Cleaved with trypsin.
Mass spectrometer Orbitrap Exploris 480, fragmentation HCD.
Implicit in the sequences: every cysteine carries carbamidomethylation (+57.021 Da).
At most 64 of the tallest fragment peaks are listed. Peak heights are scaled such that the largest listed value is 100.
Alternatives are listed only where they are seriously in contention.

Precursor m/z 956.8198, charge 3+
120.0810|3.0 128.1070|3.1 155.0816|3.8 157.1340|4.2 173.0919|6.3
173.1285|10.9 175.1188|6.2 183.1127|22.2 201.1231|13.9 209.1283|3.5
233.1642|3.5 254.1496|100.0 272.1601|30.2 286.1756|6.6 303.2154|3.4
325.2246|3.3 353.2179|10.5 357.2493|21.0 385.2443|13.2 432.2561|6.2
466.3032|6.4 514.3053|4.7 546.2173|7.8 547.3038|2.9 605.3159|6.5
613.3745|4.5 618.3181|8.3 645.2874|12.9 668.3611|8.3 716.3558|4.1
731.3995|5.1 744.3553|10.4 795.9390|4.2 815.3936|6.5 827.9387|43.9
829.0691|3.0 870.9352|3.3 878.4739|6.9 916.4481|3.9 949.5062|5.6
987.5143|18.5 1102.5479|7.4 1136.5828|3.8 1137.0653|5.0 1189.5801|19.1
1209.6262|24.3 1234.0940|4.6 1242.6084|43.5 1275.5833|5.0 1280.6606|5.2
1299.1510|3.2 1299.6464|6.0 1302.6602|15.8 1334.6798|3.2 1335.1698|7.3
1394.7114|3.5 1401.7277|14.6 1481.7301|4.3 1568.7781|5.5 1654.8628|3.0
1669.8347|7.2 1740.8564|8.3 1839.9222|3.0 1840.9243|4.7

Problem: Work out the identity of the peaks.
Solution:
| m/z | ion |
|---|---|
| 120.0810 | immonium F |
| 155.0816 | internal-TA-H2O |
| 173.0919 | internal-TA |
| 173.1285 | a2 |
| 175.1188 | y1 |
| 183.1127 | b2-H2O |
| 201.1231 | b2 |
| 254.1496 | b3-H2O |
| 272.1601 | b3 |
| 286.1756 | internal-TAL |
| 303.2154 | y2 |
| 357.2493 | a4 |
| 385.2443 | b4 |
| 432.2561 | y3 |
| 546.2173 | internal-PDGFE |
| 605.3159 | y10²⁺ |
| 618.3181 | y5 |
| 645.2874 | internal-PDGFEV |
| 731.3995 | y6 |
| 870.9352 | y16²⁺ |
| 878.4739 | y7 |
| 949.5062 | y8 |
| 1136.5828 | y21²⁺ |
| 1209.6262 | y10 |
| 1234.0940 | y23-NH3²⁺ |
| 1242.6084 | y23²⁺ |
| 1280.6606 | y11 |
| 1299.1510 | y24²⁺ |
| 1299.6464 | y24²⁺ iso1 |
| 1334.6798 | y25²⁺ |
| 1394.7114 | y12 |
| 1481.7301 | y13 |
| 1568.7781 | y14 |
| 1669.8347 | y15 |
| 1740.8564 | y16 |
| 1839.9222 | y17 |
| 1840.9243 | y17 iso1 |

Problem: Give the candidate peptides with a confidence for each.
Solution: VTALPDGFEVVATSSNAPYAFIADEKR 0.99

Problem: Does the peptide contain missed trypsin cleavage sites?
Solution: 1 found, after K26.

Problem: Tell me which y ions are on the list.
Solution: y1, y2, y3, y5, y6, y7, y8, y10, y11, y12, y13, y14, y15, y16, y17, y21, y23, y24 and y25.

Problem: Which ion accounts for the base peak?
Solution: m/z 254.1496 corresponds to b3-H2O, i.e. the first 3 residues (VTA), charge 1+ after loss of water.